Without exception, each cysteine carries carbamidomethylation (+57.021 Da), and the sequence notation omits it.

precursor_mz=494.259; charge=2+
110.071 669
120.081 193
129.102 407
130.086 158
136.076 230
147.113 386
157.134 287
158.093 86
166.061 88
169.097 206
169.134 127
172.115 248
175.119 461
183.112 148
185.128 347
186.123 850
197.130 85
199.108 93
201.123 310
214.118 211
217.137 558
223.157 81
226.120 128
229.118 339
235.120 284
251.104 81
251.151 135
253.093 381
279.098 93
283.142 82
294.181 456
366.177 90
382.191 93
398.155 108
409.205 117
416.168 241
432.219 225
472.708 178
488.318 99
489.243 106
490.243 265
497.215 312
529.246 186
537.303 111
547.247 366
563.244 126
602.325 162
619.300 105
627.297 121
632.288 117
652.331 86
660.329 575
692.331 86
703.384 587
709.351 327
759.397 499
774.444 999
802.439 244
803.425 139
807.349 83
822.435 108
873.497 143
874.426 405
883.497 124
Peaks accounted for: {"y1+ +R": 175.119, "y3+ +QE": 432.219, "y4+ +D": 547.247, "y5+ +L": 660.329, "y6+ +V": 759.397, "y7+ +D": 874.426, "b2+ +LD": 229.118, "y1-NH3+": 158.093, "a2+": 201.123}
Interpretation: LDVLDQER - secure, 99%
Molecular formula: C41H70N12O16; Theoretical neutral mass: 986.5033 Da; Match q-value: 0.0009; Organism: Bos taurus; Observed mass: 986.503 Da; Order not shown by the fragments: Q6-E7

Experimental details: Species: Bos taurus. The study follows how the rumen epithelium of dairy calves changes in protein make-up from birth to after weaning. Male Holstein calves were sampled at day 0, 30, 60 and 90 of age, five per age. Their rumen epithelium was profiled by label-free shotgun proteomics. Digested with trypsin. The peptide ions were fragmented by HCD; the mass spectrometer was Q Exactive HF.